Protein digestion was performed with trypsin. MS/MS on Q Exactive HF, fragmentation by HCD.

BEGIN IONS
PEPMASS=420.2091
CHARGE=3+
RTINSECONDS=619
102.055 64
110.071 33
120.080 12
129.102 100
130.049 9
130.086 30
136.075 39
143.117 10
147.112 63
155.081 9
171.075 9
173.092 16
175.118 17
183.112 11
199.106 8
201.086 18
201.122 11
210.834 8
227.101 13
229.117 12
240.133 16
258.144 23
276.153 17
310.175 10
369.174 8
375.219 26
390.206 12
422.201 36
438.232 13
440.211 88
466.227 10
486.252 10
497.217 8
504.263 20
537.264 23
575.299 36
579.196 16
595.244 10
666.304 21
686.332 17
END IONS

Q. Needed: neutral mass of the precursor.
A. 1257.605 Da. Working: subtract the proton mass 1.00728 from the m/z, then multiply by 3.

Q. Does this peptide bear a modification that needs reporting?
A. None to report.

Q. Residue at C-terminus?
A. It is lysine (K).

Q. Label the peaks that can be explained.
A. 147.112 = y(1) +K, 276.153 = y(2) +E, 375.219 = y(3) +V, 504.263 = y(4) +E, 575.299 = y(5) +A, 129.102 = y(1)-H2O, 130.086 = y(1)-NH3, 258.144 = y(2)-H2O, 486.252 = y(4)-H2O, 686.332 = y(6)-H2O, 369.174 = b(3)-H2O, 440.211 = b(4)-H2O, 537.264 = b(5)-H2O, 666.304 = b(6)-H2O, 102.055 = a(1), 173.092 = internal EA-CO, 199.106 = internal PE-CO, 201.086 = internal EA, 201.122 = internal EV-CO, 227.101 = internal PE, 229.117 = internal EV

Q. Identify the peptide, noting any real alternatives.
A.
- EEKAPEAEVEK	near certain

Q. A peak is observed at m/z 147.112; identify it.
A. The peak at m/z 147.112 is the ion y(1), which here means the last residue (K), charge 1+.

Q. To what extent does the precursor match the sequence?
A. The calculated m/z equals 420.2102; accordingly, the error equals -2.7 ppm.